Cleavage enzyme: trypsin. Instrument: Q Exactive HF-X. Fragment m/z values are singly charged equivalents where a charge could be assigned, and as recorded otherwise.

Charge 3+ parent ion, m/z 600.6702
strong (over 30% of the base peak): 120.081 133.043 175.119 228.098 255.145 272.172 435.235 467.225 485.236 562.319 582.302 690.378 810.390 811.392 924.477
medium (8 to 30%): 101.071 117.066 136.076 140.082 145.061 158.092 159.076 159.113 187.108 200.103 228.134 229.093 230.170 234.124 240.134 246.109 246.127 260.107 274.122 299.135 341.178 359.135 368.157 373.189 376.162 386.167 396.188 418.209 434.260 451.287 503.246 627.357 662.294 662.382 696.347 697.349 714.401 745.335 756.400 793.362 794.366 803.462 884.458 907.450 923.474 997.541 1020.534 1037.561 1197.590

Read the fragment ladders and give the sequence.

The 3+ precursor ion, m/z 600.6702, has neutral mass 1798.989 Da.

The y series is read from the C-terminus and starts from water plus a proton (19.018):
y1 175.119: +156.101 = R
y2 272.172: +97.053 = P
y 627.357: +355.185 = an open gap
y 756.400: +129.043 = E
y 884.458: +128.058 = Q
y 997.541: +113.083 = L/I
What remains between the final y ion and the whole peptide (MH+)? 802.46 = an open gap

The b series goes from the N-terminus, and its starting value is a proton (1.007):
b2 434.260: +433.253 = a mass that would fit F + G, after taking off the terminal +229.16
b3 562.319: +128.059 = Q
b4 690.378: +128.059 = Q
b5 803.462: +113.084 = L/I

From these steps alone: [433.253 Da]QQLLQE[355.185 Da]PR. Any L could be I.

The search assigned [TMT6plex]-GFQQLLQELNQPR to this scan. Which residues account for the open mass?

Gap 433.253 -> [TMT6plex]-GF (433.253)
Gap 355.185 -> LNQ (355.186)
Its calculated mass is 1798.989 Da, and the precursor gives 1798.989.

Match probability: 99%
Matched peaks: y1 175.119 | y2 272.172 | y5 627.357 | y6 756.400 | y7 884.458 | y8 997.541 | b2 434.260 | b3 562.319 | b4 690.378 | b5 803.462 | y1-NH3 158.092 | y2-NH3 255.145 | a4 662.382 | int(QELN) 485.236 | imm. Q 101.071 | imm. F 120.081 | cleaved tag 230.170